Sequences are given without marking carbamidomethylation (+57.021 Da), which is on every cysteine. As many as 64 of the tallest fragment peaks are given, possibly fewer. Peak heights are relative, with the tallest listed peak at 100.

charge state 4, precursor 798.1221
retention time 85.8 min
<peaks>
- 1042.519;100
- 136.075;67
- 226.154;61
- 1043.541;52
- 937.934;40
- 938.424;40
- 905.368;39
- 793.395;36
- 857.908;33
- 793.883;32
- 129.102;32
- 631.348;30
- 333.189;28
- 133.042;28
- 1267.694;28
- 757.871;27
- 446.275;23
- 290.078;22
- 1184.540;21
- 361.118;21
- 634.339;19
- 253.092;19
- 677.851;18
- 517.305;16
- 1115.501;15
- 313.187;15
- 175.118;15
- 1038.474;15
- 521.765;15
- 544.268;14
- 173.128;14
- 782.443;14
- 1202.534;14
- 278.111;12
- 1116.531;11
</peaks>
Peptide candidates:
#1 YNDFLHDPLSLCEACSPKPNAENAISAR - very strong
PTMs: only the fixed ones
Formula: C136H209N39O46S2
Precursor error: -2.0 ppm
Matched intensity: 81%
Bonds covered: 16 of 27
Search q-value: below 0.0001
Observed mass: 3188.459 Da
Stretches of unproven order: Y1-N2, D3-D7, P8-L9, P17-K18, P19-E22, S26-A27
Assignments: imm. C(cam) (133.04), imm. Y (136.08), y1+ (175.12), internal PK (226.15), internal HD (253.09), b2+ (278.11), internal CE (290.08), internal SPK (313.19), y3+ (333.19), internal CEA (361.12), y4+ (446.28), y5+ (517.31), y10++ (521.77), y6+ (631.35), y12++ (634.34), y13++ (677.85), y14++ (757.87), y15++ (793.40), parent-NH3++++ (793.88), y16++ (857.91), b7+ (905.37), y17++ (937.93), y10+ (1042.52), b9+ (1115.50), b10-H2O+ (1184.54), b10+ (1202.53), y12+ (1267.69)

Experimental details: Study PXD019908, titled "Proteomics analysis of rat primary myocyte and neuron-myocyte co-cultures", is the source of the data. The origin of the sample is Rattus norvegicus. Peptides were produced with trypsin as the protease. The instrument used was Q Exactive.